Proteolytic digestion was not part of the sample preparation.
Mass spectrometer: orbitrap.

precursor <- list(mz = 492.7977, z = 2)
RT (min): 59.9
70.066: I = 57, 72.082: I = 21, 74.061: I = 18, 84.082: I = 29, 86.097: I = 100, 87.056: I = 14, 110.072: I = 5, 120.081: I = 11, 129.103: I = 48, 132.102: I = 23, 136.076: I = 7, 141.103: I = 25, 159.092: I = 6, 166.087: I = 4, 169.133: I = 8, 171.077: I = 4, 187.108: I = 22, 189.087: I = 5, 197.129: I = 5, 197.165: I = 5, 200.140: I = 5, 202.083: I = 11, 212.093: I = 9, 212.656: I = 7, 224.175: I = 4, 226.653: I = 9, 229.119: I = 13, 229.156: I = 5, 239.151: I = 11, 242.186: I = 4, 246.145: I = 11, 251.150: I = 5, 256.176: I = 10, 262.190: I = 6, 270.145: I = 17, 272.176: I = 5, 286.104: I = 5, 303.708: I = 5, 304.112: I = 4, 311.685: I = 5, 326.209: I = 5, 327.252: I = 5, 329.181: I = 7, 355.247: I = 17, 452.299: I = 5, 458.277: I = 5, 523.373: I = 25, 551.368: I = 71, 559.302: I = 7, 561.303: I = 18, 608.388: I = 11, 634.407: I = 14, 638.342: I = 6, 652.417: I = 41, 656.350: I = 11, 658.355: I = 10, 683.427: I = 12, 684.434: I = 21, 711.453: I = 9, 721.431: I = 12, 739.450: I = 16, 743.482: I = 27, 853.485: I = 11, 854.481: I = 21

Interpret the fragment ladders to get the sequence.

The precursor, m/z 492.7977 with charge state 2+, has neutral mass 983.581 Da.

For the b series, read from the N-terminus and start from a proton (1.007):
b2 256.176: +255.169 = maybe R + V; order not shown
b3 355.247: +99.071 = V
b4 452.299: +97.052 = P
b5 551.368: +99.069 = V
b6 652.417: +101.049 = T
b7 739.450: +87.033 = S
b8 853.485: +114.035 = N
Interval from the last b ion to the full peptide (MH+ less H2O): 113.09 = L/I

Result: [gap 255.169]VPVTSNL, incomplete where a mass is shown. Each L may be isoleucine.

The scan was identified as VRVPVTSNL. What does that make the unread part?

255.169: VR, 255.170 by calculation
The peptide's calculated mass is 983.576 Da.

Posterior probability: 0.99
What each peak is:
70.066,P immonium
72.082,V immonium
74.061,T immonium
86.097,L/I immonium
87.056,N immonium
132.102,y(1)
169.133,int. VP-28
171.077,int. TS-18
189.087,int. TS
197.129,int. VP
202.083,int. SN
226.653,b(4)^2
229.119,y(2)-17
239.151,b(2)-17
246.145,y(2)
256.176,b(2)
327.252,a(3)
355.247,b(3)
452.299,b(4)
523.373,a(5)
551.368,b(5)
634.407,b(6)-18
652.417,b(6)
711.453,a(7)
721.431,b(7)-18
739.450,b(7)
853.485,b(8)